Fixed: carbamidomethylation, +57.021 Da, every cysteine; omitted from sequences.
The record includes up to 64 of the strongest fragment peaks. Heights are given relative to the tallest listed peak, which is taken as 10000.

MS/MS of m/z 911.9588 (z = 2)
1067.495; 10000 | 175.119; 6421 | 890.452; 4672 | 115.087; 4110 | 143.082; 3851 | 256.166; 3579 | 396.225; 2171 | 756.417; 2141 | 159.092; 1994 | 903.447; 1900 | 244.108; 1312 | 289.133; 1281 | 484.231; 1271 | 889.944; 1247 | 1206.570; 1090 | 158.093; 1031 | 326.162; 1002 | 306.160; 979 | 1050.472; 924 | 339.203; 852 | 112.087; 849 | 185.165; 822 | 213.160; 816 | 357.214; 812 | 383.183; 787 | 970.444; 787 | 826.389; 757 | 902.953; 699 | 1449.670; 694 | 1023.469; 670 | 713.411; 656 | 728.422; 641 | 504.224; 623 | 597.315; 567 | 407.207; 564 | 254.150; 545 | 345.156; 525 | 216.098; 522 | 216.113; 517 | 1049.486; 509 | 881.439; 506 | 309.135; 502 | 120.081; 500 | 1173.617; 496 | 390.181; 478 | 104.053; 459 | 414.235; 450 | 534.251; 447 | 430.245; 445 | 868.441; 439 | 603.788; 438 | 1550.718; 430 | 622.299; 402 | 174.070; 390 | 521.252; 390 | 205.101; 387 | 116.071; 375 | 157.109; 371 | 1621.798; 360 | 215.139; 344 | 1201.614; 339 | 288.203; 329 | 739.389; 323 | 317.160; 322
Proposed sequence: [Carbamyl]-VLTGWRPGSGFTNTMR, probability 99%
Formula: C79H123N25O23S
Monoisotopic mass: 1821.8944 Da
Precursor mass error: +4.7 ppm
Intensity explained: 77%
Backbone bonds with an ion: 12 of 15
Protein match: Pyruvate kinase PKM (PKM, P14618)
Position in protein: 511-526
Taxon: Homo sapiens
Observed mass: 1821.903 Da
Fragment ions:
1067.495; 10000 [y10] | 175.119; 6421 [y1] | 890.452; 4672 [?] | 115.087; 4110 [a1] | 143.082; 3851 [b1] | 256.166; 3579 [b2] | 396.225; 2171 [b4-H2O] | 756.417; 2141 [b6] | 159.092; 1994 [W immonium] | 903.447; 1900 [precursor-NH3 2+] | 244.108; 1312 [internal GW] | 289.133; 1281 [y2-NH3] | 484.231; 1271 [?] | 889.944; 1247 [?] | 1206.570; 1090 [y11-NH3] | 158.093; 1031 [y1-NH3] | 326.162; 1002 [?] | 306.160; 979 [y2] | 1050.472; 924 [y10-NH3] | 339.203; 852 [b3-H2O] | 112.087; 849 [R-NH3 immonium] | 185.165; 822 [?] | 213.160; 816 [?] | 357.214; 812 [b3] | 383.183; 787 [?] | 970.444; 787 [y9] | 826.389; 757 [y7] | 902.953; 699 [precursor-H2O 2+] | 1449.670; 694 [y13-NH3] | 1023.469; 670 [?] | 713.411; 656 [?] | 728.422; 641 [a6] | 504.224; 623 [y4-NH3] | 597.315; 567 [?] | 407.207; 564 [y3] | 254.150; 545 [?] | 345.156; 525 [internal TGW] | 216.098; 522 [internal TN] | 216.113; 517 [internal GW-CO] | 1049.486; 509 [y10-H2O] | 881.439; 506 [?] | 309.135; 502 [?] | 120.081; 500 [F immonium] | 1173.617; 496 [a11] | 390.181; 478 [y3-NH3] | 104.053; 459 [M immonium] | 414.235; 450 [b4] | 534.251; 447 [y10 2+] | 430.245; 445 [?] | 868.441; 439 [?] | 603.788; 438 [y11-NH3 2+] | 1550.718; 430 [y14-NH3] | 622.299; 402 [y5] | 174.070; 390 [?] | 521.252; 390 [y4] | 205.101; 387 [?] | 116.071; 375 [?] | 157.109; 371 [y1-H2O] | 1621.798; 360 [?] | 215.139; 344 [internal LT] | 1201.614; 339 [b11] | 288.203; 329 [?] | 739.389; 323 [b6-NH3] | 317.160; 322 [?]

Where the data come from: Species sampled: Homo sapiens. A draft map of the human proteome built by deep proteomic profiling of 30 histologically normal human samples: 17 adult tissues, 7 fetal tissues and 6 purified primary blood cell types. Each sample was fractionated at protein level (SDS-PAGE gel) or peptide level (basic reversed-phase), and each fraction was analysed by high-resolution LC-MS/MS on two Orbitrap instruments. Recorded for this sample: clinical group: histologically normal; time: adult; material: CD4+ T cells; extract: basic reversed-phase peptide fractionation; method: basic reversed-phase fractionation, LTQ Orbitrap Velos; fraction: 03. Peptide fragmentation: HCD.